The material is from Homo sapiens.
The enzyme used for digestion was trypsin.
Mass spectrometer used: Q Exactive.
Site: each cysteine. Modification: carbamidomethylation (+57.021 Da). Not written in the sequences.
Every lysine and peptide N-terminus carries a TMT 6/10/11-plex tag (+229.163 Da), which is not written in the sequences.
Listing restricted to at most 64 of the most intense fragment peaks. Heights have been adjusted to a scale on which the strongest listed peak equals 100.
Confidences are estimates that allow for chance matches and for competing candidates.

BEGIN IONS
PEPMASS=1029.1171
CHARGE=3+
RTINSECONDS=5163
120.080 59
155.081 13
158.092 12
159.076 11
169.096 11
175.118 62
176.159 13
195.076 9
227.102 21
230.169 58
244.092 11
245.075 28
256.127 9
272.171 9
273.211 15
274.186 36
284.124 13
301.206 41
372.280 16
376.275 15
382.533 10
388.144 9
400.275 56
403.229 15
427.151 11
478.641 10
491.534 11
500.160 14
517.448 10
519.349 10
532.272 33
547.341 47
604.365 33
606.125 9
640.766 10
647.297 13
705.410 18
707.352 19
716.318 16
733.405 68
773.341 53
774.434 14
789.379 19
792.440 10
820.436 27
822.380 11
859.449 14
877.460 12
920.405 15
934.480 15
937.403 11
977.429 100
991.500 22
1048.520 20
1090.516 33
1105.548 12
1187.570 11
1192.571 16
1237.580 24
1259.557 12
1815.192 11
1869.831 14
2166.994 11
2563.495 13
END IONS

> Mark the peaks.
175.118 = y1, 274.186 = y2, 403.229 = y3, 532.272 = y4, 647.297 = y5, 301.206 = b1, 400.275 = b2, 547.341 = b3, 604.365 = b4, 733.405 = b5, 820.436 = b6, 877.460 = b7, 934.480 = b8, 991.500 = b9, 1048.520 = b10, 1105.548 = b11, 1192.571 = b12, 158.092 = y1-NH3, 716.318 = y6-H3PO4, 773.341 = y7-H3PO4, 920.405 = y8-H3PO4, 977.429 = y9-H3PO4, 1090.516 = y10-H3PO4, 1237.580 = y11-H3PO4, 859.449 = b7-H2O, 273.211 = a1, 372.280 = a2, 519.349 = a3, 705.410 = a5, 792.440 = a6, 245.075 = int. ED, 120.080 = imm. F, 230.169 = intact tag

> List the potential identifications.
AVFGESGGGGGSGEDEQFLGFGS[Phospho]DEEVR, probability 99%

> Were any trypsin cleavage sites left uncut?
No missed sites.